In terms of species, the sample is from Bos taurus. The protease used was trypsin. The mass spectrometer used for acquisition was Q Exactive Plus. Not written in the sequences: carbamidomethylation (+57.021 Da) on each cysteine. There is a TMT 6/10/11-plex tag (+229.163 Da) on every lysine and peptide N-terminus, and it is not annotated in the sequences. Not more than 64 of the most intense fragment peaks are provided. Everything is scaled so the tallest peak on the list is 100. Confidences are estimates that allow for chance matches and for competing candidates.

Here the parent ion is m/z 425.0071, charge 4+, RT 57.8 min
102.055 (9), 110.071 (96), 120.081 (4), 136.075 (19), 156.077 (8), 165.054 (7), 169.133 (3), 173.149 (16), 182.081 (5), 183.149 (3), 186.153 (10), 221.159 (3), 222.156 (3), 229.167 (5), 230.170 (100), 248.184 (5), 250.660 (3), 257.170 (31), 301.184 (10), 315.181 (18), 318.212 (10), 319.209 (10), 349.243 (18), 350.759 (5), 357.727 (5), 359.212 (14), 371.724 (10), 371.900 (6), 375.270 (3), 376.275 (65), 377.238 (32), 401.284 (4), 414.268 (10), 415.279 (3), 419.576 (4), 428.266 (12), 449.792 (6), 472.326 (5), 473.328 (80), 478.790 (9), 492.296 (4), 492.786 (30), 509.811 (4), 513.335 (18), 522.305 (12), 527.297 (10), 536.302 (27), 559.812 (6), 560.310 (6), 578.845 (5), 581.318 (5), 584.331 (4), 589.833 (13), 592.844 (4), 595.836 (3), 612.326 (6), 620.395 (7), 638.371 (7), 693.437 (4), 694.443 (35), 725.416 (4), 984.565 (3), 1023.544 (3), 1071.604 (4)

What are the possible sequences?
RNELLESLHK
Match confidence: 0.99
Also possible: -

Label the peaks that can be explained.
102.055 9 immonium E
110.071 96 immonium H
120.081 4 n/a
136.075 19 n/a
156.077 8 n/a
165.054 7 n/a
169.133 3 n/a
173.149 16 n/a
182.081 5 n/a
183.149 3 n/a
186.153 10 n/a
221.159 3 n/a
222.156 3 n/a
229.167 5 n/a
230.170 100 cleaved tag
248.184 5 n/a
250.660 3 b2^2
257.170 31 y2^2
301.184 10 n/a
315.181 18 b3^2
318.212 10 n/a
319.209 10 n/a
349.243 18 n/a
350.759 5 n/a
357.727 5 n/a
359.212 14 n/a
371.724 10 b4^2
371.900 6 n/a
375.270 3 n/a
376.275 65 y1
377.238 32 n/a
401.284 4 n/a
414.268 10 n/a
415.279 3 n/a
419.576 4 n/a
428.266 12 b5^2
449.792 6 n/a
472.326 5 n/a
473.328 80 n/a
478.790 9 n/a
492.296 4 n/a
492.786 30 b6^2
509.811 4 n/a
513.335 18 y2
522.305 12 n/a
527.297 10 b7-H2O^2
536.302 27 b7^2
559.812 6 n/a
560.310 6 n/a
578.845 5 n/a
581.318 5 n/a
584.331 4 b8-NH3^2
589.833 13 n/a
592.844 4 b8^2
595.836 3 n/a
612.326 6 b3-NH3
620.395 7 n/a
638.371 7 n/a
693.437 4 n/a
694.443 35 n/a
725.416 4 b4-NH3
984.565 3 b6
1023.544 3 n/a
1071.604 4 b7

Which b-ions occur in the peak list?
b2, b3, b4, b5, b6, b7 and b8.